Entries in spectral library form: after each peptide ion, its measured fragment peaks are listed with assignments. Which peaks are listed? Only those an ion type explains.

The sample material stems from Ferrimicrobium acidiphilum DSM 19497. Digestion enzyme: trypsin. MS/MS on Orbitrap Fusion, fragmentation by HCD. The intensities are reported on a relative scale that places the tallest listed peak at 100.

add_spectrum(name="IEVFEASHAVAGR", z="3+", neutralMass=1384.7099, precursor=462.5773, MZ=[201.123, 215.139, 219.149, 228.135, 229.118, 243.134, 247.145, 249.125, 277.119, 303.178, 305.675, 349.191, 376.187, 384.710, 402.247, 440.226, 449.232, 473.285, 522.767, 572.301, 610.343, 627.818, 636.823, 637.324, 697.377, 768.412, 897.456], y=[10.3, 65.6, 23.3, 7.2, 7.1, 63.9, 12.8, 12.8, 15.3, 15.0, 16.4, 11.7, 7.5, 22.9, 16.8, 17.6, 30.6, 34.2, 100.0, 97.4, 33.3, 26.5, 34.5, 37.1, 43.4, 44.4, 45.0], label=["int(EV-CO)", "a2", "int(VF-CO)", "int(VAG)", "int(EV)", "b2", "int(VF)", "int(FE-CO)", "int(FE)", "y3", "y6^2", "y7^2", "int(EVF)", "y8^2", "y4", "y9-H2O^2", "y9^2", "y5", "y10^2", "y11^2", "y6", "y12-H2O^2", "y12^2", "y12^2+i", "y7", "y8", "y9"])
Confidence in the match: firm

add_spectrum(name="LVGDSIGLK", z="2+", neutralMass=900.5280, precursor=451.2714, MZ=[147.113, 185.164, 213.160, 317.219, 517.332, 632.357, 689.384, 788.451], y=[2.0, 48.2, 11.2, 6.2, 8.6, 2.7, 100.0, 21.6], label=["y1", "a2", "b2", "y3", "y5", "y6", "y7", "y8"])
Confidence in the match: firm